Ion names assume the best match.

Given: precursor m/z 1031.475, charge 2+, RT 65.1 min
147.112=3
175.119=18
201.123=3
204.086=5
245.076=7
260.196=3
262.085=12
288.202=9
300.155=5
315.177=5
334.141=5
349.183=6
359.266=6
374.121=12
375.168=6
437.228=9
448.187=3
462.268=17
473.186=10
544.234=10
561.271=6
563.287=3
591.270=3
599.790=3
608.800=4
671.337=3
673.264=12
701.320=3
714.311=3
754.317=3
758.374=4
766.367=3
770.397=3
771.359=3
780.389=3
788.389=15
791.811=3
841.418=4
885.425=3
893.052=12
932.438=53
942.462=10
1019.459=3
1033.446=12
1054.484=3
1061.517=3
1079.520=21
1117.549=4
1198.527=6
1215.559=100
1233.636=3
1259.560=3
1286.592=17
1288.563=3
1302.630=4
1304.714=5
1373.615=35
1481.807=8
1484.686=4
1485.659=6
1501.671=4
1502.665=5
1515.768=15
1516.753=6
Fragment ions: 175.12 y1, 349.18 y3, 462.27 y4, 788.39 y7, 932.44 y9, 1215.56 y12, 1286.59 y13, 1373.62 y14, 1501.67 y15, 334.14 b3, 448.19 b4, 561.27 b5, 1485.66 b15, 771.36 y7-NH3, 1198.53 y12-NH3, 1484.69 y15-NH3, 544.23 b5-NH3, 201.12 internal LS, 262.09 internal M(ox)N, 375.17 internal M(ox)NL, 1502.67 y15 13C
Best match: SVM(ox)NLQSAPAN(deam)GSPNDLSSR
Match confidence: secure, 98%
Other possibilities: none
PTMs: oxidation on M3 and deamidation on N11
Chemical formula: C82H136N26O34S
Bonds covered: 12 of 19
Protein match: Putative glutaredoxin, grx (G4V9X6)
Protein positions: 101-120
Species: Schistosoma mansoni
Precursor neutral mass: 2060.935 Da
Residues the ladder does not order: S1-M3, P9-N11, G12-S13, P14-N15

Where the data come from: Sample from Schistosoma mansoni. Recorded for this sample: material: male posterior third (back end); time: adult, 45 days after mouse infection; sex: male. The digest was prepared with trypsin.